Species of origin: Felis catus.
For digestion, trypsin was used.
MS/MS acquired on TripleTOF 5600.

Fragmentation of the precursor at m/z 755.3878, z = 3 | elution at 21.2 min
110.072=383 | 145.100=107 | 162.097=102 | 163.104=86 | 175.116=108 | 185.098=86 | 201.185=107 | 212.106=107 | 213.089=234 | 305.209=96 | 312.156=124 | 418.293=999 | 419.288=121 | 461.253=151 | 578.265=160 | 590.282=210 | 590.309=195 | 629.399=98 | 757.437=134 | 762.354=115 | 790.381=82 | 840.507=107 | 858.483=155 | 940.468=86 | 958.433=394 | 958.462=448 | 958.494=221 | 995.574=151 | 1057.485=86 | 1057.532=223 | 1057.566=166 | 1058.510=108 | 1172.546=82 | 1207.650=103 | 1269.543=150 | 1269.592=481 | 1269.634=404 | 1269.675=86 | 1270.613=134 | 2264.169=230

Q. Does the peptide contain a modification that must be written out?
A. Yes. Modification(s): an iTRAQ 8-plex tag on the N-terminus.

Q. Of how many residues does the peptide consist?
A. The peptide is 18 residues long.

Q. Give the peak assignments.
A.
ion	m/z
immonium H	110.072
y1	175.116
tag ion	305.209
b1	418.293
y4	461.253
y11-17^2	578.265
y5	590.282
b3	629.399
b4	757.437
b5	858.483
y9	958.462
b6	995.574
y10	1057.532
y11	1172.546
b8	1207.650
y12	1269.592

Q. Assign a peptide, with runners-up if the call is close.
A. [+304.2054]-LPNQTHPDVPVGDESQAR
Certainty: 0.99

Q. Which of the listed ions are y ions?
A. y1, y4, y5, y9, y10, y11 and y12.

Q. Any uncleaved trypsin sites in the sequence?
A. Count: 0.

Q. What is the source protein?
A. serine--tRNA ligase (TCF25, A0ABI8A7D8), residues 170 to 187.